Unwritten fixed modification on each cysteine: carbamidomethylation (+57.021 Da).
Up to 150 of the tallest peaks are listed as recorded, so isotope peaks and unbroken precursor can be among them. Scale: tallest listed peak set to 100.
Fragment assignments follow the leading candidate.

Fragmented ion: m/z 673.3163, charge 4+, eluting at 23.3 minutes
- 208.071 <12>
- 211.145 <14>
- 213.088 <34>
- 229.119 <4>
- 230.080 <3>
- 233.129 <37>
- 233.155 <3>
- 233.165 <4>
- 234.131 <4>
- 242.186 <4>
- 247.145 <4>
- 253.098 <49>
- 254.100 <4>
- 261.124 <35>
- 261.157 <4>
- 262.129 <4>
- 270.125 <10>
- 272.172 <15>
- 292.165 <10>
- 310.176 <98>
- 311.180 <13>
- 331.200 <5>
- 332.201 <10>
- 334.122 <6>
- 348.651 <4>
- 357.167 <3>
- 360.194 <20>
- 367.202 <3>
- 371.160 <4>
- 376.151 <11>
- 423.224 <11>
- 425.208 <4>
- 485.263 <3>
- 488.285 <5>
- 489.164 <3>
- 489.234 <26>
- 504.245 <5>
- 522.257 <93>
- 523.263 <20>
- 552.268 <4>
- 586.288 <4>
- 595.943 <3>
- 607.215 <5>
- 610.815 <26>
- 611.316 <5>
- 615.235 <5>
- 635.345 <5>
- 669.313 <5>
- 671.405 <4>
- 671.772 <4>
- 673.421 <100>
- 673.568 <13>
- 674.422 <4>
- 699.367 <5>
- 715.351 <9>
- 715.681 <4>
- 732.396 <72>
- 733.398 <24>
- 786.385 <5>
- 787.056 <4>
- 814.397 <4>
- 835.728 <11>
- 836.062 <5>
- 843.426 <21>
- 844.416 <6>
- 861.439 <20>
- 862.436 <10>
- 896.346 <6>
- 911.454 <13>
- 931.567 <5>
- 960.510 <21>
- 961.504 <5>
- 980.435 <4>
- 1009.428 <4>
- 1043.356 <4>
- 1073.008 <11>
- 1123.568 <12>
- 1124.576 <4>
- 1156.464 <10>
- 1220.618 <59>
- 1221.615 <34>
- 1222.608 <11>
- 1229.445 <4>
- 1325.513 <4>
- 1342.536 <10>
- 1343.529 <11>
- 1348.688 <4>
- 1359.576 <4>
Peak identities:
mz,ion
310.176,y2 +YK
425.208,y3 +D
522.257,y4 +P
635.345,y5 +L
732.396,y6 +P
861.439,y7 +E
960.510,y8 +V
1123.568,y9 +Y
1220.618,y10 +P
610.815,y10²⁺
715.351,y18³⁺
786.385,y20³⁺ +NV
334.122,b2 +WM[Oxidation]
371.160,b6²⁺
1229.445,b10
615.235,b10²⁺
1342.536,b11 +L
292.165,y2-H2O
504.245,y4-H2O
843.426,y7-H2O
844.416,y7-NH3
270.125,b2-CH4SO
1325.513,b11-NH3
211.145,int. PL
213.088,int. PD
229.119,int. VE
233.129,int. PY-CO
242.186,int. LK
261.124,int. PY
360.194,int. PYV
376.151,int. PDY
423.224,int. PLPD
488.285,int. KPYV
489.234,int. PYVE
586.288,int. PYVEP
234.131,int. PY-CO 13C
262.129,int. PY 13C
311.180,y2 13C
523.263,y4 13C
611.316,y10²⁺ 13C
715.681,y18³⁺ 13C
733.398,y6 13C
862.436,y7 13C
1124.576,y9 13C
1221.615,y10 13C
1222.608,y10 13C2
1343.529,b11 13C
First choice: WM[Oxidation]NVGHEDDELKPYVEPLPDYK - very high, 98%
PTMs: oxidation on M2
Precursor error: -0.3 ppm
Organism: Homo sapiens
Observed mass: 2689.236 Da

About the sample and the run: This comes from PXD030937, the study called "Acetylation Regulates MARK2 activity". The sample originates from Homo sapiens. Recorded for this sample: strain: 293A; material: immunopurified MARK2 gel band from transfected cells; genotype: MARK2-K82R (kinase inactive) overexpression. Digested with trypsin. Data were collected with HCD fragmentation on Q Exactive HF.